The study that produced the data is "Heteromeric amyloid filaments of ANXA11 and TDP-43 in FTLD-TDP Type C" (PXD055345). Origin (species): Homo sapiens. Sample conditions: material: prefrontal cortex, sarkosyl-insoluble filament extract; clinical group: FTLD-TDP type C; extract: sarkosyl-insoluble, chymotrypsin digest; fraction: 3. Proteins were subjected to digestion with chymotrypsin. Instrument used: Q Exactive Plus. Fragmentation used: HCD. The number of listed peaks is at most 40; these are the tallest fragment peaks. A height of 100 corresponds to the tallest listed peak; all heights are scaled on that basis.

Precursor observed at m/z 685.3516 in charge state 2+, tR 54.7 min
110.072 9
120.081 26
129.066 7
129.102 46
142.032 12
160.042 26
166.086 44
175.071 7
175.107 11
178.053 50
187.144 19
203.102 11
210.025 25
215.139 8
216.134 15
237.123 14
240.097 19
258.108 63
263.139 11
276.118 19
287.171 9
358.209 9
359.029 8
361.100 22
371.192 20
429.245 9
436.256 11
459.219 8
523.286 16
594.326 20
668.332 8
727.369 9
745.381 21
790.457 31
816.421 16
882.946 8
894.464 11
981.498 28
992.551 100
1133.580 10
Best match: SSTISSNVASKAAF
Conf.: 99%
Calculated mass: 1368.6885 Da
Error: +0.1 ppm
Explained intensity: 38%
Backbone bonds with an ion: 9 of 13
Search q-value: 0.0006
Protein's organism: Homo sapiens
Specificity: one end was not made by the enzyme
Fragment annotation:
- 120.081: imm F
- 166.086: y1+
- 175.071: b2+
- 237.123: y2+
- 258.108: b3-H2O+
- 276.118: b3+
- 287.171: internal-ASK
- 358.209: internal-ASKA
- 371.192: b4-H2O+
- 436.256: y4+
- 523.286: y5+
- 594.326: y6+
- 894.464: y9+
- 981.498: y10+
- 1133.580: b12+